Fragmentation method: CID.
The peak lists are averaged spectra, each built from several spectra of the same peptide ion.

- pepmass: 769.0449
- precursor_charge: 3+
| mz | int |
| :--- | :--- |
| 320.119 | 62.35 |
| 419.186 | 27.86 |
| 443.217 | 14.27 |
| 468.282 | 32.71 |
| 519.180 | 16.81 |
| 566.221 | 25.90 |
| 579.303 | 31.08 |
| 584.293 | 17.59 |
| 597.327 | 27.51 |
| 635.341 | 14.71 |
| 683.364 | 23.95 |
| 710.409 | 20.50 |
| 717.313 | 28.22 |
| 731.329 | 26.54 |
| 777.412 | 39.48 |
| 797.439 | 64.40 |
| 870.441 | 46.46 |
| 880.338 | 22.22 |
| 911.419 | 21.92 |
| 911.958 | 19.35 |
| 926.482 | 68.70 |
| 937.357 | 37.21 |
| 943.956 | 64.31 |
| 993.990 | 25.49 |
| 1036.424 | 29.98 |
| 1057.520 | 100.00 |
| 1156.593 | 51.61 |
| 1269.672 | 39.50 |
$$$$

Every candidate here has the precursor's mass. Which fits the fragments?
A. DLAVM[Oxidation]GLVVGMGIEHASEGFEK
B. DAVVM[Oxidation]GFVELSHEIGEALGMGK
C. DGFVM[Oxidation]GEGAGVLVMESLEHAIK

Select C (DGFVM[Oxidation]GEGAGVLVMESLEHAIK).

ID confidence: very strong, 99%
Fragment ions: 468.282 [y4], 597.327 [y5], 710.409 [y6], 797.439 [y7], 926.482 [y8], 1057.520 [y9], 1156.593 [y10], 1269.672 [y11], 635.341 [y11²⁺], 777.412 [y15²⁺], 870.441 [y17²⁺], 943.956 [y18²⁺], 320.119 [b3], 419.186 [b4], 566.221 [b5], 880.338 [b9], 937.357 [b10], 1036.424 [b11], 911.958 [y18-CH4SO²⁺]